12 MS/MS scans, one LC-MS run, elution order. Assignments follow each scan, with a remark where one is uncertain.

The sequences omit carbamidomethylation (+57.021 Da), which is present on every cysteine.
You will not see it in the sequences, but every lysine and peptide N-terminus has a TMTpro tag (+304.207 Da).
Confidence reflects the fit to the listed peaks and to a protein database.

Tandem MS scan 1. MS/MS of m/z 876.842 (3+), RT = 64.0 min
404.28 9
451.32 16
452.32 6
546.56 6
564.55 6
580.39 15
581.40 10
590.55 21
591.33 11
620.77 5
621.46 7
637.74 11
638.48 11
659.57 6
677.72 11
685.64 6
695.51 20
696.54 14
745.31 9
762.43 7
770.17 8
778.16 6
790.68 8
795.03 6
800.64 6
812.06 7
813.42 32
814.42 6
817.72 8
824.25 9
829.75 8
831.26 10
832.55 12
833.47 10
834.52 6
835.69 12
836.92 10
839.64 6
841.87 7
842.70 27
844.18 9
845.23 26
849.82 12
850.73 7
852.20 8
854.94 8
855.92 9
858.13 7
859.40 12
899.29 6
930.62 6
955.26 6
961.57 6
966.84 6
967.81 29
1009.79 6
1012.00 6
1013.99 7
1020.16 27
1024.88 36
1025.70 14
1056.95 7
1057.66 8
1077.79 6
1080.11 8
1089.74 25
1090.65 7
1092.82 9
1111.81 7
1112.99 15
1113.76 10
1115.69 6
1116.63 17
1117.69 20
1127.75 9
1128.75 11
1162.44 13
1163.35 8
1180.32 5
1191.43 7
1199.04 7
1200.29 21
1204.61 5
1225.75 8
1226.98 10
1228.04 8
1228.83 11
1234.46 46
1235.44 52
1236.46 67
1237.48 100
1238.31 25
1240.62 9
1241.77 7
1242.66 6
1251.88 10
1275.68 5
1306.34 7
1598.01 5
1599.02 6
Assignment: VADLEQ(deam)ENALLKDEK
Confidence: 80%
Competing matches: VADLEQENALLKDEK selected as M+1 (confidence 5%)
Organism: Homo sapiens
Interpreted peaks under the best match: 404.28 = b1, 451.32 = y1, 452.32 = y1 iso1, 564.55 = y4++, 580.39 = y2, 590.55 = b3, 638.48 = b9++, 677.72 = y6++, 695.51 = y3, 770.17 = y8++, 832.55 = b5, 899.29 = y10++, 961.57 = b6, 967.81 = b12++, 1020.16 = y12++, 1024.88 = b13++, 1077.79 = y13++, 1089.74 = b14++, 1112.99 = y14++, 1127.75 = y4, 1204.61 = b8, 1240.62 = y5, 1241.77 = y5 iso1, 1275.68 = b9

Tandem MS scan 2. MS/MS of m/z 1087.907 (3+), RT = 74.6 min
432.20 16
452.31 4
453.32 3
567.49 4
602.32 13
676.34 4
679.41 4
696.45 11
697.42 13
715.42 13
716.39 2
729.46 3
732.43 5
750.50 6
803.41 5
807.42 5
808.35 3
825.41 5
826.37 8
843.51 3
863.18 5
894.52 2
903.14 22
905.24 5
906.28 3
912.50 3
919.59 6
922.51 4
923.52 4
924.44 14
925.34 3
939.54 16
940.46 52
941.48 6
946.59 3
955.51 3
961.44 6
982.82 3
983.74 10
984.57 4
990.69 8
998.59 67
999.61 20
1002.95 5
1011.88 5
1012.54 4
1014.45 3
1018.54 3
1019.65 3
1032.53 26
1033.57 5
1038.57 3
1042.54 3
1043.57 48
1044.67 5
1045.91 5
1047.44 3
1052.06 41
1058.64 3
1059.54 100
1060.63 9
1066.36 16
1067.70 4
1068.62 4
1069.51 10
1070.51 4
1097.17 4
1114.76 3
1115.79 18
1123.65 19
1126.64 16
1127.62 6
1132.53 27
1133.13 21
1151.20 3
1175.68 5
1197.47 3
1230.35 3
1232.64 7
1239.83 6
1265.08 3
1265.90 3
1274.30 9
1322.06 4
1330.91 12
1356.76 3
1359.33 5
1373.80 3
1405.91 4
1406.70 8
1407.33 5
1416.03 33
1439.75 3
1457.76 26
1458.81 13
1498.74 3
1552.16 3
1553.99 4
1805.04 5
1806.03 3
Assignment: GPSGEAGTAGPP(ox)GTP(ox)GPQGLLGAP(ox)GILGLP(ox)GSR
Confidence: 35%
Interpreted peaks: 432.20 = y4, 602.32 = y6, 697.42 = y7-H2O, 715.42 = y7, 716.39 = y7 iso1, 732.43 = b5, 803.41 = b6, 903.14 = y19++, 955.51 = b19++, 961.44 = b8, 998.59 = y10, 999.61 = y10 iso1, 1032.53 = b9, 1033.57 = b9 iso1, 1038.57 = y22++, 1059.54 = b21-H2O++, 1068.62 = b21++, 1069.51 = y11, 1070.51 = y11 iso1, 1097.17 = b22++, 1115.79 = y24++, 1123.65 = b23-H2O++, 1126.64 = y12, 1127.62 = y12 iso1, 1132.53 = b23++, 1151.20 = y25++, 1230.35 = y27++, 1239.83 = y13, 1274.30 = b26++, 1330.91 = b27++, 1356.76 = b13, 1416.03 = b29++, 1439.75 = b14-H2O, 1457.76 = b14, 1458.81 = b14 iso1, 1805.04 = y19, 1806.03 = y19 iso1

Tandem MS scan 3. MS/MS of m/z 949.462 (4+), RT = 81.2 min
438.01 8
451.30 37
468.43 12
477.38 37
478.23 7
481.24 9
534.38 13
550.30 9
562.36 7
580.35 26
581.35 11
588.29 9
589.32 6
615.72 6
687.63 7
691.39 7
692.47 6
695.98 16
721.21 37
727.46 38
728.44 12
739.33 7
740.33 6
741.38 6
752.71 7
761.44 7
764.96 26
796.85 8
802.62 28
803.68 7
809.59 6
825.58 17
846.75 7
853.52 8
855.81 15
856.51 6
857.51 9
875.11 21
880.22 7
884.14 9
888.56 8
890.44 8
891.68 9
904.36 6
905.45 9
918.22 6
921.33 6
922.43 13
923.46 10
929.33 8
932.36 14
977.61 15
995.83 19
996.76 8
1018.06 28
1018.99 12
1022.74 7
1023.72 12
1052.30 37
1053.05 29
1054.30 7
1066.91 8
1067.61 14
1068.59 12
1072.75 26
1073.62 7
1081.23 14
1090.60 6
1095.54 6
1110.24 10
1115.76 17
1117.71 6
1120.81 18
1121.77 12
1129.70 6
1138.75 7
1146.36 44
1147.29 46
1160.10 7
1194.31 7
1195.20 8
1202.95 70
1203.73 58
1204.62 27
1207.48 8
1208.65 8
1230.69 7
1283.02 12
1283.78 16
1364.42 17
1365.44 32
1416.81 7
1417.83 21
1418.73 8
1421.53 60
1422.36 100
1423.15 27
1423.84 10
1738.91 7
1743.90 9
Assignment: VDILENQTM(ox)DNHMQLGMICYNPEFEK selected as M+1
Confidence: 40%
Competing matches: VDILENQTMDNHMQLGM(ox)ICYNPEFEK selected as M+1 (confidence 25%); VDILENQTMDNHM(ox)QLGMICYNPEFEK selected as M+1 (confidence 20%)
Organism: Homo sapiens
Interpreted peaks under the best match: 451.30 = y1, 477.38 = y5++, 534.38 = y6++, 562.36 = y2-H2O, 580.35 = y2, 581.35 = y2 iso1, 695.98 = y8++, 727.46 = y3, 728.44 = y3 iso1, 922.43 = b13-H2O++, 995.83 = b14++, 1023.72 = y14-H2O++, 1052.30 = b15++, 1067.61 = y6, 1068.59 = y6 iso1, 1146.36 = b17++, 1202.95 = b18++, 1230.69 = y7, 1283.02 = b19++, 1364.42 = b20++, 1421.53 = b21++

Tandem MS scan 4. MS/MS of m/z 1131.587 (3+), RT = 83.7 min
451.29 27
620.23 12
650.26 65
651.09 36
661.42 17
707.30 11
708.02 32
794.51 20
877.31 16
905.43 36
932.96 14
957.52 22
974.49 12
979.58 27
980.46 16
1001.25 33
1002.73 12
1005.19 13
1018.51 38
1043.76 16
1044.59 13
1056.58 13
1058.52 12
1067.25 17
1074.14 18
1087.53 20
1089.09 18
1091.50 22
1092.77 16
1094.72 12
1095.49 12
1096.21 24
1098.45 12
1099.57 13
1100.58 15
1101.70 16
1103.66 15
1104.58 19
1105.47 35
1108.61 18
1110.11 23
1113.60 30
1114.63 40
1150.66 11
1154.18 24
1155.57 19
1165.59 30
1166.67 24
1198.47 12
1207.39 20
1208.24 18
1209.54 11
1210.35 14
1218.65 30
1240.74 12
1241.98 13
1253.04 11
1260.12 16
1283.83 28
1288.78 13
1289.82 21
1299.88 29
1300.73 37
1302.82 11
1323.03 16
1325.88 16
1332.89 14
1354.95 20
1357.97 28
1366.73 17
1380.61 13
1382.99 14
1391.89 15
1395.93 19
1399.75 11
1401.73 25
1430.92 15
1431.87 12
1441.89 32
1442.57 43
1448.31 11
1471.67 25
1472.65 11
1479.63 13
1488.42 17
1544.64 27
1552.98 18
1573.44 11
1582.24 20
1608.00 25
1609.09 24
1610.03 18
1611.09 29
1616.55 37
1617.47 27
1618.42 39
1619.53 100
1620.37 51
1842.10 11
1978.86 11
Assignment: LNFNGEGEPEELMVDN(deam)WRPAQPLK
Confidence: 95%
Calculated mass: 3391.7368 Da | Matched intensity: 30% | Organism: Homo sapiens | Order not fixed by the main ion series: N2-F3, G5-E6, G7-E8, P9-E10, E11-D15, P19-A20, P22-L23
Interpreted peaks: 451.29 = y1, 650.26 = y8++, 661.42 = y3, 708.02 = y9++, 905.43 = y21+++, 957.52 = y6, 979.58 = b6, 980.46 = b6 iso1, 1001.25 = y14++, 1018.51 = b7-H2O, 1113.60 = y7, 1114.63 = y16++, 1165.59 = b8, 1166.67 = b8 iso1, 1218.65 = b18++, 1299.88 = y8, 1300.73 = y20++, 1302.82 = b20++, 1357.97 = y21++ or b21-H2O++, 1366.73 = b21++, 1471.67 = b23++, 1488.42 = y23++, 1978.86 = b15

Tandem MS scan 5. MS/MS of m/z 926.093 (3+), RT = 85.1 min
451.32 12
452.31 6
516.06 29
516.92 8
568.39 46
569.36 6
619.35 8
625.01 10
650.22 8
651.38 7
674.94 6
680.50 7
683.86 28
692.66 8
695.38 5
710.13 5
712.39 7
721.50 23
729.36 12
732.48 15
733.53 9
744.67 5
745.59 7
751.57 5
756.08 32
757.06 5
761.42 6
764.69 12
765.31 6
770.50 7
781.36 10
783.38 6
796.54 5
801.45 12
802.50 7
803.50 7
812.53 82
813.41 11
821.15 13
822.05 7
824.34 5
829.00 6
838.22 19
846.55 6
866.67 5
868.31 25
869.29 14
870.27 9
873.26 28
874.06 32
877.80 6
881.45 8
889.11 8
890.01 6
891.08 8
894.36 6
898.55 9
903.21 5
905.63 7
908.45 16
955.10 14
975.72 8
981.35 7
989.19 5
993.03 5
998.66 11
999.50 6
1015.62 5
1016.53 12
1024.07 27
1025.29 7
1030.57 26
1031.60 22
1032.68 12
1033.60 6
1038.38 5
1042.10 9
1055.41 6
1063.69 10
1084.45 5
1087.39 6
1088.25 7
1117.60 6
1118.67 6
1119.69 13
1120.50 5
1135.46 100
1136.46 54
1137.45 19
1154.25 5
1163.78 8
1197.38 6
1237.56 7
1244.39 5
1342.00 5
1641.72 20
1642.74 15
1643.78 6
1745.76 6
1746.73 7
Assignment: M(ox)YSVN(deam)GYTFGSLPGLSMCAEDR
Confidence: 90%
Calculated mass: 2775.2515 Da | Matched intensity: 39% | Organism: Homo sapiens | Order not fixed by the main ion series: M1-V4, N5-T8, F9-G10, C18-R22
Interpreted peaks: 568.39 = y10++, 625.01 = y11++, 650.22 = y5, 721.50 = b10++, 756.08 = b11-H2O++, 764.69 = b11++, 770.50 = y14++, 781.36 = y6, 783.38 = b4-H2O, 801.45 = b4, 802.50 = b4 iso1, 812.53 = b12-H2O++, 821.15 = y15++ or b12++, 868.31 = y7, 869.29 = y7 iso1, 898.55 = b14++, 955.10 = b15++, 981.35 = y8, 998.66 = b16++, 1038.38 = y9, 1135.46 = y10, 1237.56 = b8, 1641.72 = b12, 1642.74 = b12 iso1

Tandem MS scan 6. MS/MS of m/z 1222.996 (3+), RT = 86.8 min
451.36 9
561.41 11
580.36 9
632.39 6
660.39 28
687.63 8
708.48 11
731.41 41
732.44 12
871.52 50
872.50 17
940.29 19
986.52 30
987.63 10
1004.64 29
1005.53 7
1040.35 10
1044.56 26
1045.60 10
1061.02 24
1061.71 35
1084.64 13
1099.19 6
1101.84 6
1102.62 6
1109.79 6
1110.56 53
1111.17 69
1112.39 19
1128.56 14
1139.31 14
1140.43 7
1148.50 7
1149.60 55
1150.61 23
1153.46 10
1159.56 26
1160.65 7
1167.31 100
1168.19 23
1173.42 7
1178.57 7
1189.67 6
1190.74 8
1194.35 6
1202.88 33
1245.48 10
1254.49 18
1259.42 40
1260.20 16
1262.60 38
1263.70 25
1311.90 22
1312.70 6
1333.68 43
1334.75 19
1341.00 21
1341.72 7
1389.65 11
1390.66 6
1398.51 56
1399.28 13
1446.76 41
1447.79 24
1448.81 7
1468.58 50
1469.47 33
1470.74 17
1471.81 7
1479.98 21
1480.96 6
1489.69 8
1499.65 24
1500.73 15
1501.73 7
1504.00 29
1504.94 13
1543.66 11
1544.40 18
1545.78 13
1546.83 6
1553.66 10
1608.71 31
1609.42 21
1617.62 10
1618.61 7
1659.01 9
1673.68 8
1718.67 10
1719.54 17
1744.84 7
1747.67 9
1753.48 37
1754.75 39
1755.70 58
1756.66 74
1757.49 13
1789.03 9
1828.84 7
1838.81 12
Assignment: QQVAPTDDETGKELVLALYDYQEK selected as M+1
Confidence: 90%
Calculated mass: 3664.9658 Da | Matched intensity: 61% | Organism: Homo sapiens | Order not fixed by the main ion series: P5-D7, G11-K12
Interpreted peaks: 451.36 = y1, 561.41 = b2, 580.36 = y2, 632.39 = a3, 660.39 = b3, 708.48 = y3, 731.41 = b4, 732.44 = b4 iso1, 871.52 = y4, 872.50 = y4 iso1, 940.29 = b12++, 986.52 = y5, 987.63 = y5 iso1, 1004.64 = b13++, 1044.56 = b7, 1045.60 = b7 iso1, 1061.02 = b14++, 1110.56 = b15++ or y13++, 1139.31 = y14++, 1149.60 = y6, 1150.61 = y6 iso1, 1159.56 = b8, 1160.65 = b8 iso1, 1167.31 = b16++, 1189.67 = y15++, 1202.88 = b17++, 1254.49 = y16++, 1259.42 = b18++, 1262.60 = y7, 1263.70 = y7 iso1, 1311.90 = y17++, 1333.68 = y8, 1334.75 = y8 iso1, 1341.00 = b19++, 1389.65 = b10, 1390.66 = b10 iso1, 1398.51 = b20++, 1446.76 = y9, 1447.79 = y9 iso1, 1468.58 = y20++, 1470.74 = b21-H2O++, 1479.98 = b21++, 1504.00 = y21++, 1543.66 = b22++, 1545.78 = y10, 1546.83 = y10 iso1, 1553.66 = y22++, 1608.71 = b23++, 1617.62 = y23++, 1659.01 = y11

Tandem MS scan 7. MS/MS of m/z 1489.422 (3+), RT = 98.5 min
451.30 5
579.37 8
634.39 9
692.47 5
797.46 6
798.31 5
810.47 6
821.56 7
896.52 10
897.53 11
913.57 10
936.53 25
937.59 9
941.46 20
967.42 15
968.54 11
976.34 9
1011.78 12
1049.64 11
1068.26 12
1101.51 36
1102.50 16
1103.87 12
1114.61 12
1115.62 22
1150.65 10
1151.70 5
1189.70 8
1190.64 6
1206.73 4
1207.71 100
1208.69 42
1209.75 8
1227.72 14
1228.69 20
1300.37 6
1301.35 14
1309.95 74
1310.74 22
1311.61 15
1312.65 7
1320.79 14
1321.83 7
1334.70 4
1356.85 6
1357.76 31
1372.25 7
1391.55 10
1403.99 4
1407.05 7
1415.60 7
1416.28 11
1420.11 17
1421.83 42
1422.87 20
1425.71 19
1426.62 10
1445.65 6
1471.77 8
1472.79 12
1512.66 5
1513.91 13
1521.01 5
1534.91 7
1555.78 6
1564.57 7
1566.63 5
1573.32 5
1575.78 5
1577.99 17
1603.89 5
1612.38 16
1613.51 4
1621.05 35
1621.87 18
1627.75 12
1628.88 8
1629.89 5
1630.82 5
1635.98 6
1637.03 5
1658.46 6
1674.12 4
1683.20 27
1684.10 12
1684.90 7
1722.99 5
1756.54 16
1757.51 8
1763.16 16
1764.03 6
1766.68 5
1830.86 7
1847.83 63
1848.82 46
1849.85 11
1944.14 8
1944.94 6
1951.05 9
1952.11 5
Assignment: EVNYMCPLNSDGYPDSLALANNSTLTIGTIDEIQK selected as M+1
Confidence: 99%
Calculated mass: 4464.2326 Da | Matched intensity: 67% | Organism: Homo sapiens | Order not fixed by the main ion series: E1-Y4, P7-L8, P14-L17
Interpreted peaks: 451.30 = y1, 579.37 = y2, 692.47 = y3, 810.47 = b4, 821.56 = y4, 936.53 = y5, 937.59 = y5 iso1, 941.46 = b5, 976.34 = y15++, 1011.78 = y16++, 1049.64 = y6, 1068.26 = y17++, 1101.51 = b6, 1102.50 = b6 iso1, 1103.87 = y18++, 1150.65 = y7, 1151.70 = y7 iso1, 1189.70 = y8-H2O, 1207.71 = y8, 1208.69 = y8 iso1, 1309.95 = y22++, 1320.79 = y9, 1321.83 = y9 iso1, 1372.25 = b22++, 1391.55 = y23++, 1415.60 = b23++, 1420.11 = y24++, 1421.83 = y10, 1422.87 = y10 iso1, 1425.71 = b9, 1426.62 = b9 iso1, 1512.66 = b10, 1513.91 = b25-H2O++, 1521.01 = y26++, 1534.91 = y11, 1573.32 = b26++, 1577.99 = y27++, 1621.05 = b27-H2O++, 1627.75 = b11, 1628.88 = b11 iso1, 1635.98 = y12, 1637.03 = y12 iso1, 1658.46 = b28++, 1683.20 = y29++, 1722.99 = y13, 1756.54 = b30-H2O++, 1763.16 = y30++, 1830.86 = b13-NH3, 1847.83 = b13, 1848.82 = b13 iso1, 1944.14 = b33++, 1951.05 = y15, 1952.11 = y15 iso1

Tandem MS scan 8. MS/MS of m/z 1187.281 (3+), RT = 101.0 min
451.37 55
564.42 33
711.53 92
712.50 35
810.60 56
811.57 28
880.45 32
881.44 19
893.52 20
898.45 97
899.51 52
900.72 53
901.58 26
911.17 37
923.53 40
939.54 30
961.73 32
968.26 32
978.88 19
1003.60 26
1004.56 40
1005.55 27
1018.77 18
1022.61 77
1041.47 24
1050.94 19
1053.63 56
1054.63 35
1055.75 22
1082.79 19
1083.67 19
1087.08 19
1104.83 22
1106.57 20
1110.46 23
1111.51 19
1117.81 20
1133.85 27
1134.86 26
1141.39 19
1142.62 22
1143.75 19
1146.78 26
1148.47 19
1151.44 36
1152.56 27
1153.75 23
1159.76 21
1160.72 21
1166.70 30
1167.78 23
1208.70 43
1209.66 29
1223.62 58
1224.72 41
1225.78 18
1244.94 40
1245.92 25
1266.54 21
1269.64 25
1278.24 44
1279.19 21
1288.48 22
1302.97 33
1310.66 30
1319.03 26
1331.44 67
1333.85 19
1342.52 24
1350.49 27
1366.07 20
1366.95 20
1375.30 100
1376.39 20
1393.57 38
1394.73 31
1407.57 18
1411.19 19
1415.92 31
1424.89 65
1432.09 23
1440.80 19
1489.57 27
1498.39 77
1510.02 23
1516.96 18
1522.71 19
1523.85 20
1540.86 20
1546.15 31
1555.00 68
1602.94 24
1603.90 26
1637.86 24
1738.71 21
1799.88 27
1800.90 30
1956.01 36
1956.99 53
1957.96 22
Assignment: DLDSYPDLGIEN(deam)YGVSM(ox)TTLNEVFLK selected as M+1
Confidence: 85%
Calculated mass: 3557.7984 Da | Matched intensity: 52% | Organism: Homo sapiens | Order not fixed by the main ion series: D1-Y5, P6-D7, G9-I10, G14-V15, M17-T18
Interpreted peaks: 451.37 = y1, 564.42 = y2, 711.53 = y3, 712.50 = y3 iso1, 810.60 = y4, 811.57 = y4 iso1, 880.45 = y13++ or b5-H2O, 898.45 = b5, 899.51 = b5 iso1, 900.72 = b13++, 939.54 = y5, 961.73 = y14++, 978.88 = b15++, 1022.61 = b16++, 1053.63 = y6, 1054.63 = y6 iso1, 1083.67 = y16++, 1087.08 = b17-H2O++, 1110.46 = b7, 1111.51 = b7 iso1, 1146.78 = b18++, 1159.76 = y18-H2O++, 1166.70 = y7, 1167.78 = y7 iso1, 1223.62 = b8, 1224.72 = b8 iso1, 1310.66 = b21++, 1331.44 = y21++, 1375.30 = b22++, 1415.92 = b23-H2O++, 1424.89 = b23++, 1498.39 = b24++, 1522.71 = b11, 1523.85 = b11 iso1, 1555.00 = b25++, 1602.94 = y11, 1603.90 = y11 iso1, 1637.86 = b12, 1956.99 = b15, 1957.96 = b15 iso1

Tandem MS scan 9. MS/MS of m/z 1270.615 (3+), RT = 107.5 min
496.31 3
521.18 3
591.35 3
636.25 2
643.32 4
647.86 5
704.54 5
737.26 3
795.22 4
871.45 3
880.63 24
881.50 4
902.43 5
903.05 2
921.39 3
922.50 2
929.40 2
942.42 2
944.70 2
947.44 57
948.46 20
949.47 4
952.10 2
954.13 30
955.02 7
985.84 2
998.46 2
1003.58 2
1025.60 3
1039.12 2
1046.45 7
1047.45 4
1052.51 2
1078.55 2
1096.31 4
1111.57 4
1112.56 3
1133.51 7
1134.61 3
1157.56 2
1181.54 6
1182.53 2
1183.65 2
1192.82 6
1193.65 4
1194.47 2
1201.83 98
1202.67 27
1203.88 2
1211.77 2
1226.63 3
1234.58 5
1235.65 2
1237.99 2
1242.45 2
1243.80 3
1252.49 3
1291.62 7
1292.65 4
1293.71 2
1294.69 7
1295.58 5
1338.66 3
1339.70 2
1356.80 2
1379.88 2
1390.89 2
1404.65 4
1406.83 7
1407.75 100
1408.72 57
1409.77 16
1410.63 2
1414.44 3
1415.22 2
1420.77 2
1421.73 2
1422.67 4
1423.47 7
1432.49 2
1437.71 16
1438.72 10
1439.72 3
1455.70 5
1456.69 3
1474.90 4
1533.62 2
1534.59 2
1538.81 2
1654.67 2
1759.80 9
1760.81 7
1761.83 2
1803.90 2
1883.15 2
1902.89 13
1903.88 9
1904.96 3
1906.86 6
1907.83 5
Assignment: MSPWDMELIPNNAVFPEELGTSVPLTDGECR selected as M+1
Confidence: 99%
Calculated mass: 3807.8119 Da | Matched intensity: 68% | Organism: Homo sapiens | Order not fixed by the main ion series: M1-D5, P10-N12, P16-E18, P24-L25, G28-R31
Interpreted peaks: 521.18 = y4, 636.25 = y5, 737.26 = y6, 880.63 = y16++, 921.39 = b5, 922.50 = b5 iso1, 947.44 = y8, 948.46 = y8 iso1, 954.13 = y17++, 1025.60 = b15++, 1039.12 = y19++, 1046.45 = y9, 1047.45 = y9 iso1, 1052.51 = b6, 1133.51 = y10, 1134.61 = y10 iso1, 1181.54 = b7, 1182.53 = b7 iso1, 1201.83 = y22++, 1234.58 = y11, 1235.65 = y11 iso1, 1291.62 = y12, 1292.65 = y12 iso1, 1294.69 = b8, 1295.58 = b8 iso1, 1338.66 = b21++, 1404.65 = y13, 1407.75 = b9, 1408.72 = b9 iso1, 1759.80 = y16, 1760.81 = y16 iso1, 1803.90 = b13, 1902.89 = b14, 1903.88 = b14 iso1, 1906.86 = y17, 1907.83 = y17 iso1

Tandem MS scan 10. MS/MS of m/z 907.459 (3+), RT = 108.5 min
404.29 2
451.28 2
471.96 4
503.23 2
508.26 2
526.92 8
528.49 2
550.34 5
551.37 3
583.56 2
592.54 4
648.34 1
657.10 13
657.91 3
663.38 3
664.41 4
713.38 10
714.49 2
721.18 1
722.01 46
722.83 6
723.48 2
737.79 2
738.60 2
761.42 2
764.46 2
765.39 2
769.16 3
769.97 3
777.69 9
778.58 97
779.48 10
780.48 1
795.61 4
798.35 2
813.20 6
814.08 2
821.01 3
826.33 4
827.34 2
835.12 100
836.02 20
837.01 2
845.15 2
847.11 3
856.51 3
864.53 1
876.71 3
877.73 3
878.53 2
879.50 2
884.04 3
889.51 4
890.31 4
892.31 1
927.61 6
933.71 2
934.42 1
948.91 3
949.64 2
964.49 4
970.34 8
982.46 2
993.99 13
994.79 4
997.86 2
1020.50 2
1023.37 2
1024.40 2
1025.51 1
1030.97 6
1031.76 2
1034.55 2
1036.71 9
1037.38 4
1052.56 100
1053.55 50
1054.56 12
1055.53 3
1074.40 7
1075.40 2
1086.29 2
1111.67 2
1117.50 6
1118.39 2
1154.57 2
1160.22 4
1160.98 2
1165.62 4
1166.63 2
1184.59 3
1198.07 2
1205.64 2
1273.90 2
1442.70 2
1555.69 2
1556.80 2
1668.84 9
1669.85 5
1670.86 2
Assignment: VFIMDNCEELIPEYLN(deam)FIR
Confidence: 90%
Calculated mass: 2719.3562 Da | Matched intensity: 60% | Organism: Homo sapiens | Order not fixed by the main ion series: V1-I3, D5-C7, P12-Y14, N16-R19
Interpreted peaks: 526.92 = y8++, 550.34 = y4, 583.56 = y9++, 663.38 = y5, 664.41 = b3, 722.01 = b9++, 778.58 = b10++, 795.61 = b4, 835.12 = b11++, 1052.56 = y8, 1053.55 = y8 iso1, 1165.62 = y9, 1184.59 = b7, 1442.70 = b9, 1555.69 = b10, 1556.80 = b10 iso1, 1668.84 = b11, 1669.85 = b11 iso1

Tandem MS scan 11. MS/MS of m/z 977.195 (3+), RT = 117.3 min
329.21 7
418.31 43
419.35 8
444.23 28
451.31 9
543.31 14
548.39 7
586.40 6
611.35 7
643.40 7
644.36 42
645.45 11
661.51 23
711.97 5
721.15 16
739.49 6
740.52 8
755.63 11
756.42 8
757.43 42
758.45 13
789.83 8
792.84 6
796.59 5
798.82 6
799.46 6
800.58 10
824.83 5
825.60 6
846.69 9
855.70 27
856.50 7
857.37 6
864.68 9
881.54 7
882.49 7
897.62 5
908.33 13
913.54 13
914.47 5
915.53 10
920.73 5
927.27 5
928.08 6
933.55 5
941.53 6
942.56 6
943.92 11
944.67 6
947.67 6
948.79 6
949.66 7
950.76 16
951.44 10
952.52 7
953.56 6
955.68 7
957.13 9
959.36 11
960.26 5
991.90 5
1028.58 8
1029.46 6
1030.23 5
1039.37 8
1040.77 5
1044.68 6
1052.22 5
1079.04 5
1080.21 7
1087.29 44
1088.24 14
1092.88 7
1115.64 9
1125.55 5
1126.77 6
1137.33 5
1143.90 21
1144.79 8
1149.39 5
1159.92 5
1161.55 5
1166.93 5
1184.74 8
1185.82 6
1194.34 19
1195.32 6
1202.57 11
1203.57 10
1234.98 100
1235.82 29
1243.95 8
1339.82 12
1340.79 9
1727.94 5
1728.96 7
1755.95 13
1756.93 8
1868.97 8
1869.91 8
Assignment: IPADVDPLTITSSLSSDGVLTVN(deam)GPR
Confidence: 90%
Calculated mass: 2928.5616 Da | Matched intensity: 56% | Organism: Homo sapiens | Order not fixed by the main ion series: P2-A3, D4-V5, T9-I10, S12-L14, G18-V19, G24-R26
Interpreted peaks: 329.21 = y3, 418.31 = b1, 419.35 = b1 iso1, 444.23 = y4, 543.31 = y5, 586.40 = b3, 644.36 = y6, 645.45 = y6 iso1, 721.15 = b11++, 739.49 = y7-H2O, 757.43 = y7, 758.45 = y7 iso1, 800.58 = b5, 855.70 = b14-H2O++, 864.68 = b14++, 897.62 = b6-H2O, 908.33 = b15++, 913.54 = y9, 914.47 = y9 iso1, 915.53 = b6, 942.56 = b16-H2O++, 950.76 = y19-H2O++, 959.36 = y19++, 1028.58 = y10, 1029.46 = y10 iso1, 1087.29 = b19++, 1125.55 = b8, 1143.90 = b20++, 1194.34 = b21++, 1202.57 = y12, 1203.57 = y12 iso1, 1234.98 = b22-H2O++, 1243.95 = b22++, 1339.82 = b10, 1340.79 = b10 iso1, 1727.94 = b14

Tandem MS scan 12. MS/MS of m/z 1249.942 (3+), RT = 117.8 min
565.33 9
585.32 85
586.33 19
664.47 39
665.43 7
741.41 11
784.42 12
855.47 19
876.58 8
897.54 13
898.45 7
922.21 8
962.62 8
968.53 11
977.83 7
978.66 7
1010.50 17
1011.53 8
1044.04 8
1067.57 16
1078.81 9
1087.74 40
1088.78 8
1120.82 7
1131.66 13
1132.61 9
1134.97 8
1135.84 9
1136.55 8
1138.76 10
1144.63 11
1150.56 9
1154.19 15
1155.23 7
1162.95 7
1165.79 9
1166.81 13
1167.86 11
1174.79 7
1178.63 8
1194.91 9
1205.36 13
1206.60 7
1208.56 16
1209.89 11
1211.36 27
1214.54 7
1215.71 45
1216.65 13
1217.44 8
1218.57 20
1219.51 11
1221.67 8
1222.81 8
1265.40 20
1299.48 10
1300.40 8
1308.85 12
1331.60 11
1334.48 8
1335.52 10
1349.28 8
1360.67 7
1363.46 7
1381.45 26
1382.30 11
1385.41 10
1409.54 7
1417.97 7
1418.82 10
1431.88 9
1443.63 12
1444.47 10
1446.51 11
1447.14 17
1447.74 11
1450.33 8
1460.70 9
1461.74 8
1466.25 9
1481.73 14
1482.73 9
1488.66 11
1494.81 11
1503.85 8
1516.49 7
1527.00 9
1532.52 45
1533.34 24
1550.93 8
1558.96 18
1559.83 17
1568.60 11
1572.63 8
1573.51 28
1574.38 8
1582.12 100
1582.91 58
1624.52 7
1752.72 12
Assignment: FLVPDMMDDICQEQFLELSYLNGVPEPSR selected as M+1
Confidence: 98%
Calculated mass: 3745.8002 Da | Matched intensity: 40% | Organism: Homo sapiens | Order not fixed by the main ion series: F1-L2, P4-D5, M6-I10, C11-F15, P25-R29
Interpreted peaks: 565.33 = b2, 585.32 = y5, 586.33 = y5 iso1, 664.47 = b3, 665.43 = b3 iso1, 741.41 = y7, 855.47 = y8, 876.58 = b5, 968.53 = y9, 1087.74 = b15++, 1131.66 = y10, 1132.61 = y10 iso1, 1208.56 = b17++, 1218.57 = y11, 1219.51 = y11 iso1, 1265.40 = b18++, 1308.85 = b19++, 1331.60 = y12, 1460.70 = y13, 1461.74 = y13 iso1, 1481.73 = b10, 1482.73 = b10 iso1, 1494.81 = b22-H2O++, 1503.85 = b22++, 1532.52 = b23++, 1582.12 = b24++

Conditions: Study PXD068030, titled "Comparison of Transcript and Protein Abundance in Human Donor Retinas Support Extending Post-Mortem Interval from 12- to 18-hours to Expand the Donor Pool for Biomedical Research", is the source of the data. Taxon: Homo sapiens. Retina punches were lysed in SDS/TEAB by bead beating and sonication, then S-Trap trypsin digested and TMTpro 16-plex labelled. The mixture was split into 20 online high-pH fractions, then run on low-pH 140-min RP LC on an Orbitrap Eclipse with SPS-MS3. Sample conditions: material: retina (macular punch inferior to fovea); mixed in multiplex: post-mortem interval 12 h and 18 h, 7 donors; fraction: high pH fraction 27% acetonitrile. enzyme=trypsin. Fragmentation was carried out by CID, with Orbitrap Eclipse as the instrument. Fragments were measured at unit resolution, so match them within 0.5 m/z.